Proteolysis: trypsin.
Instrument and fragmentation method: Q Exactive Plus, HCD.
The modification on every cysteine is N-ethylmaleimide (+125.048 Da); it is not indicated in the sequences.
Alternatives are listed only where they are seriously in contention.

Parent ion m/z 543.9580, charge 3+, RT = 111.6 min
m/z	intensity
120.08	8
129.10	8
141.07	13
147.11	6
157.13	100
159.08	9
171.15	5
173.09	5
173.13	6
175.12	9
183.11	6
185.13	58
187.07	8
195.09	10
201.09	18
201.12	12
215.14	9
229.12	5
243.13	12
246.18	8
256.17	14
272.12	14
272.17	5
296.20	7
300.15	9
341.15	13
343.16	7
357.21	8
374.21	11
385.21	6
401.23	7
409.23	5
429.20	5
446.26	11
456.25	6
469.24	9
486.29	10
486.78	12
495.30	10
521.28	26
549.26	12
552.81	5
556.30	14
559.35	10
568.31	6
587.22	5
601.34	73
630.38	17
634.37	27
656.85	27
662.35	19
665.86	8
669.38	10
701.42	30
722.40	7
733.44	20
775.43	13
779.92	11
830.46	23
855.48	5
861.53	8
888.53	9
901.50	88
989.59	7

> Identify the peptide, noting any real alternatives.
1) ADIEPDQKVLFAQR (confidence 0.99)

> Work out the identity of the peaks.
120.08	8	F immonium
129.10	8	n/a
141.07	13	n/a
147.11	6	n/a
157.13	100	n/a
159.08	9	a2
171.15	5	n/a
173.09	5	n/a
173.13	6	n/a
175.12	9	y1
183.11	6	n/a
185.13	58	n/a
187.07	8	b2
195.09	10	n/a
201.09	18	n/a
201.12	12	n/a
215.14	9	n/a
229.12	5	n/a
243.13	12	n/a
246.18	8	n/a
256.17	14	n/a
272.12	14	n/a
272.17	5	n/a
296.20	7	n/a
300.15	9	b3
341.15	13	internal PDQ
343.16	7	n/a
357.21	8	n/a
374.21	11	y3
385.21	6	n/a
401.23	7	n/a
409.23	5	n/a
429.20	5	b4
446.26	11	n/a
456.25	6	n/a
469.24	9	internal PDQK
486.29	10	n/a
486.78	12	y8-NH3++
495.30	10	y8++
521.28	26	y4
549.26	12	n/a
552.81	5	y9++
556.30	14	n/a
559.35	10	n/a
568.31	6	internal PDQKV
587.22	5	n/a
601.34	73	y10++
630.38	17	n/a
634.37	27	y5
656.85	27	y11-H2O++
662.35	19	n/a
665.86	8	y11++
669.38	10	n/a
701.42	30	n/a
722.40	7	y12++
733.44	20	y6
775.43	13	n/a
779.92	11	y13++
830.46	23	n/a
855.48	5	n/a
861.53	8	y7
888.53	9	n/a
901.50	88	n/a
989.59	7	y8
Probably co-isolated: AIAEAALAEVK (2+), giving 147.11 (y1), 185.13 (b2), 246.18 (y2), 256.17 (b3), 385.21 (b4), 446.26 (y4), 456.25 (b5), 559.35 (y5), 630.38 (y6), 701.42 (y7), 830.46 (y8), 901.50 (y9)